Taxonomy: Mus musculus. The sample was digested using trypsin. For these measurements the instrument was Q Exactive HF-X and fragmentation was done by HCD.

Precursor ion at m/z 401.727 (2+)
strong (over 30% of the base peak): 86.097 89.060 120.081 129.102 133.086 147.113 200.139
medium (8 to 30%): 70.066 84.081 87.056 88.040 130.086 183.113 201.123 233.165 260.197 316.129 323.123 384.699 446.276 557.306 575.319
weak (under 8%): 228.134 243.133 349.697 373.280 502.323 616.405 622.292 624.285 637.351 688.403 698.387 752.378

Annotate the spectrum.
147.113 y1 +K | 260.197 y2 +L | 446.276 y3 +W | 575.319 y4 +E | 688.403 y5 +L | 228.134 b3 +GGL | 129.102 y1-18 | 130.086 y1-17 | 557.306 y4-18 | 87.056 a2 | 200.139 a3 | 243.133 int. LE | 316.129 int. EW | 84.081 immonium K-17 | 86.097 immonium L/I

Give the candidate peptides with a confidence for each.
1. GGLEWLK (almost certain, 99%)

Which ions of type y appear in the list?
y1, y2, y3, y4 and y5.

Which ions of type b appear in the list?
b3.